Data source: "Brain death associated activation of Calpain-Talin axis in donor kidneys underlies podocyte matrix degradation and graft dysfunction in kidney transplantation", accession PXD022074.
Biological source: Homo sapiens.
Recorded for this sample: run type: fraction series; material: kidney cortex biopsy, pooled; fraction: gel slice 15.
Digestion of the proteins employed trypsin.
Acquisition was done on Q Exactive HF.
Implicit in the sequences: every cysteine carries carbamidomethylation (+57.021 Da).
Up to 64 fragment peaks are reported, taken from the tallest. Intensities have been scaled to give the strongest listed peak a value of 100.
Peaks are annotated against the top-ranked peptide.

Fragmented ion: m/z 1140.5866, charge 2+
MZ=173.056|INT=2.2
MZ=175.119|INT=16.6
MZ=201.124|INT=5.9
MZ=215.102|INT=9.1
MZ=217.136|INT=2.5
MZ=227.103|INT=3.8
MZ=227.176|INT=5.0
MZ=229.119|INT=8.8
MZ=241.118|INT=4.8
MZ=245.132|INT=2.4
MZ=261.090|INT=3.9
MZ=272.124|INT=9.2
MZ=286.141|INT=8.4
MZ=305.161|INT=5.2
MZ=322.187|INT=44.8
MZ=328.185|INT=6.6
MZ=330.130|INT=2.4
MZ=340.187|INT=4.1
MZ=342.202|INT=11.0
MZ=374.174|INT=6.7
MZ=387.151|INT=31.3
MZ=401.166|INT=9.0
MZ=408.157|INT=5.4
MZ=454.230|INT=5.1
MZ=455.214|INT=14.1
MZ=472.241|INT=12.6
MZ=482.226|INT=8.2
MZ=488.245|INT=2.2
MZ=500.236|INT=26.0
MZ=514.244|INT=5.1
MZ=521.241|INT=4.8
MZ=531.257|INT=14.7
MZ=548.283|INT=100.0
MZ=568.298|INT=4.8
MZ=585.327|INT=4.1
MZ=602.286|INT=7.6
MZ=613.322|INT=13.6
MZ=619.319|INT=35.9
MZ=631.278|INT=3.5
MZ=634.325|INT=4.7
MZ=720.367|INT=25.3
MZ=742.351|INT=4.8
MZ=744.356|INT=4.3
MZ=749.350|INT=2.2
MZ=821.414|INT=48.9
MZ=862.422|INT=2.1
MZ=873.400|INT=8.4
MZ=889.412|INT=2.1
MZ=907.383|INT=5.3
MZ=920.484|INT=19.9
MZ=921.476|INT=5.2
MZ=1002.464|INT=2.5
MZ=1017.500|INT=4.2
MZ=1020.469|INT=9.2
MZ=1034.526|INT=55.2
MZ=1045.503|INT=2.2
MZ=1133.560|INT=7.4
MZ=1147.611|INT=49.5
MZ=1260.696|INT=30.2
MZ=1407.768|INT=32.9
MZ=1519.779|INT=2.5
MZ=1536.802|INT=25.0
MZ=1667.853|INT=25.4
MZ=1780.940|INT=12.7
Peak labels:
175.119  y1+ +R
322.187  y2+ +F
548.283  y4+ +PE
619.319  y5+ +A
720.367  y6+ +T
821.414  y7+ +T
920.484  y8+ +V
1034.526  y9+ +N
1147.611  y10+ +L
1260.696  y11+ +L
1407.768  y12+ +F
1536.802  y13+ +E
1667.853  y14+ +M
1780.940  y15+ +L
173.056  b2+ +GD
272.124  b3+ +V
387.151  b4+ +D
500.236  b5+ +I
613.322  b6+ +L
744.356  b7+ +M
873.400  b8+ +E
1020.469  b9+ +F
1133.560  b10+ +L
305.161  y2-NH3+
531.257  y4-NH3+
1017.500  y9-NH3+
1519.779  y13-NH3+
482.226  b5-H2O+
1002.464  b9-H2O+
472.241  a5+
585.327  a6+
201.124  int(VT)
215.102  int(DV)
217.136  int(LM-CO)
227.103  int(PE)
227.176  int(IL)
229.119  int(DI)
245.132  int(LM)
261.090  int(ME)
328.185  int(VDI)
330.130  int(DVD)
342.202  int(DIL)
374.174  int(LME)
408.157  int(MEF)
521.241  int(LMEF)
Match: GDVDILMEFLLNVTTAPEFR, near certain
Modified residues: none
Calculated mass: 2279.1508 Da
Matched intensity: 89%
Cleavages seen: 17 of 19
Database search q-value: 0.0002
Protein: Cytochrome b-c1 complex subunit 2, mitochondrial (UQCRC2, P22695)
Measured neutral mass: 2279.159 Da